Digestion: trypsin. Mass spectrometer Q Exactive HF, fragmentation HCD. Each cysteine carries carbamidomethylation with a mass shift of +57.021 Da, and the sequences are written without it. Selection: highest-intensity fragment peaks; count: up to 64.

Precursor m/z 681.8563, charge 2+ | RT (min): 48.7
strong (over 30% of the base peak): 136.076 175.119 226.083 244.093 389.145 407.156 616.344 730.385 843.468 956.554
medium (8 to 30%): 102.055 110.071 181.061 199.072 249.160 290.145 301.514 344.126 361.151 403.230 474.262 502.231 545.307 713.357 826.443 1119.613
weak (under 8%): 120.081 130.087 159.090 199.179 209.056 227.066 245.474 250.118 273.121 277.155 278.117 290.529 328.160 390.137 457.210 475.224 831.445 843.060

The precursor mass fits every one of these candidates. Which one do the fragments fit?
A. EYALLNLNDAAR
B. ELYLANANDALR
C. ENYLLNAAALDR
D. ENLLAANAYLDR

C fits best.

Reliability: very high
Peak assignments:
- y1 +R, 175.12
- y2 +D, 290.15
- y3 +L, 403.23
- y4 +A, 474.26
- y5 +A, 545.31
- y6 +A, 616.34
- y7 +N, 730.39
- y8 +L, 843.47
- y9 +L, 956.55
- y10 +Y, 1119.61
- b2 +EN, 244.09
- b3 +Y, 407.16
- y2-17, 273.12
- y7-17, 713.36
- y8-17, 826.44
- b2-18, 226.08
- b2-17, 227.07
- b3-18, 389.15
- b4-18, 502.23
- a1, 102.06
- int(YL-28), 249.16
- int(YL), 277.16
- int(NAAA), 328.16
- Imm-Y, 136.08